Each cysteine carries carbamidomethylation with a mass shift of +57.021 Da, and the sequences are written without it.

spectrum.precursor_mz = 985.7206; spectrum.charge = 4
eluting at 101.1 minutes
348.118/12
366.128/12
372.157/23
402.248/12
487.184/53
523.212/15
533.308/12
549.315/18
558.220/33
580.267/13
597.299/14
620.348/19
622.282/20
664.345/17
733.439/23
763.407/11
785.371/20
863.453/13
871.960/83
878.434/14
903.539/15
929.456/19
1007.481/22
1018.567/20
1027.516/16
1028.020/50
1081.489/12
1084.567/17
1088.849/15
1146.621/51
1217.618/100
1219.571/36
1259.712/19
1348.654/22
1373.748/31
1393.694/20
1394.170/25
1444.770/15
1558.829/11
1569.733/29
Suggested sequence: ELM(+15.99)DAVDSYIPNPDREEDKPFLMPIEDVMTISGR isolated at M+1 - 0.25; or ELM(+15.99)DAVDSYIPN(+0.98)PDREEDKPFLMPIEDVMTISGR - 0.10; or another sequence or form - 0.65
Interpreted peaks (first sequence): y5 533.308; y6 664.345; y7 763.407; y8 878.434; y9 1007.481; y11 1217.618; y12 1348.654; y24++ 1393.694; y24+++ 929.456; y28+++ 1088.849; b3-H2O 372.157; b4-H2O 487.184; b5-H2O 558.220; int. DSY-H2O 348.118; int. DSY 366.128

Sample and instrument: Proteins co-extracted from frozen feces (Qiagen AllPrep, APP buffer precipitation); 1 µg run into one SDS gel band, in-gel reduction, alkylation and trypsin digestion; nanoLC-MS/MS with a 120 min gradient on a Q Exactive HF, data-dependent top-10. Experimental condition: organism: human gut metagenome; material: feces; clinical group: healthy; extract: protein fraction from sequential DNA/RNA/protein extraction, in-gel tryptic digest. Peptides were produced with trypsin as the protease. Mass spectrometer used: Q Exactive HF.